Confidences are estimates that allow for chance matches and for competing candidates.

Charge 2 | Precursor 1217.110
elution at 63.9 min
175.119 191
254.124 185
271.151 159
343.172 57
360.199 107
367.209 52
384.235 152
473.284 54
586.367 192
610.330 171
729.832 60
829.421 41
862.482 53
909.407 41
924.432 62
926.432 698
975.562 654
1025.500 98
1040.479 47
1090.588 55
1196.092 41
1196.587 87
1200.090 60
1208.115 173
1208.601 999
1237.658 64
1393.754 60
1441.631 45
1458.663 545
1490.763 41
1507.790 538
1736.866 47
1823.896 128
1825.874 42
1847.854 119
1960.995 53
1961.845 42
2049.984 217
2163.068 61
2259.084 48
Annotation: 175.119 -> y1 | 254.124 -> b2-17 | 271.151 -> b2 | 343.172 -> y4-17 | 360.199 -> y4 | 367.209 -> b3-17 | 384.235 -> b3 | 473.284 -> y5 | 586.367 -> y6 | 610.330 -> b5 | 729.832 -> b14^2 | 862.482 -> y8 | 909.407 -> b9-17 | 924.432 -> b17^2 | 926.432 -> b9 | 975.562 -> y9 | 1025.500 -> y20^2 | 1040.479 -> b10 | 1090.588 -> y10 | 1208.115 -> precursor-18^2 | 1208.601 -> precursor-17^2 | 1237.658 -> y11 | 1393.754 -> y13 | 1441.631 -> b14-17 | 1458.663 -> b14 | 1490.763 -> y14-17 | 1507.790 -> y14 | 1736.866 -> y17 | 1823.896 -> y18 | 1847.854 -> b17 | 2049.984 -> y20 | 2163.068 -> y21 | 2259.084 -> b22
Proposed sequence: NRIPESGGDNGVFDIFELIGGAR [0.99]
Bond coverage: 14 of 22
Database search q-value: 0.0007
Source protein: Thrombospondin-1 (Thbs1, P35441)
Neutral mass: 2432.205 Da
Residues whose order the peaks leave open: N1-R2, P4-E5, G7-D9, G11-V12, F16-E17, G20-A22

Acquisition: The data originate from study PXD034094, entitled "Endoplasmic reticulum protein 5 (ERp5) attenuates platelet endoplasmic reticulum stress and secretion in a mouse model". The sample under study is from Mus musculus. Sample details: genotype: wild type; material: platelet releasate; treatment: thrombin 0.5 U/ml; time: 5 min; sex: male. Protease: trypsin. Setup: Q Exactive HF, HCD.